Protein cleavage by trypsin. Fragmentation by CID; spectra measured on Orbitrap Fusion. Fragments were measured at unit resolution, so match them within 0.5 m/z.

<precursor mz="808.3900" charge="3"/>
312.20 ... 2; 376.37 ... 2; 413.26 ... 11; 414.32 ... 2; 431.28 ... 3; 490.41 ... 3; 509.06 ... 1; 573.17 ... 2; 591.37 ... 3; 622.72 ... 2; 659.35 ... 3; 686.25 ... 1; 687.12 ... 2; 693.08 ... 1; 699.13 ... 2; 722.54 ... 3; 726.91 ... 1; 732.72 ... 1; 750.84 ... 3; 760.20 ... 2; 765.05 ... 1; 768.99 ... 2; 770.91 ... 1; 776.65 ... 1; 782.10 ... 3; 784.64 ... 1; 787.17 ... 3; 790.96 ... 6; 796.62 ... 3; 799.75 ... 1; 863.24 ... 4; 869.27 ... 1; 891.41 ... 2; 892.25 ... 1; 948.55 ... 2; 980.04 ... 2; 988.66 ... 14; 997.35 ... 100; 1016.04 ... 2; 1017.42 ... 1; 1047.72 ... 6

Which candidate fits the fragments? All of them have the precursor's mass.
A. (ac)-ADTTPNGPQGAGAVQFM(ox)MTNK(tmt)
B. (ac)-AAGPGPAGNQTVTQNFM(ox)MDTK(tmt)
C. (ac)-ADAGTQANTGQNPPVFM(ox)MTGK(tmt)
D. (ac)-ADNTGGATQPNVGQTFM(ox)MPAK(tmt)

Option A. Matched ions (b and y): 19 for A, 4 for B, 3 for C and 1 for D.

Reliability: 85%
Close rivals: (ac)-ADTTPNGPQGAGAVQFMM(ox)TNK(tmt) (10%)
Interpreted peaks (top candidate): 312.20 b3-H2O, 413.26 b4-H2O, 414.32 b4-H2O 13C, 431.28 b4, 490.41 y2, 591.37 y3, 722.54 y4, 750.84 y12++, 796.62 b8, 863.24 y14++, 891.41 y15++, 997.35 y17++, 1047.72 y18++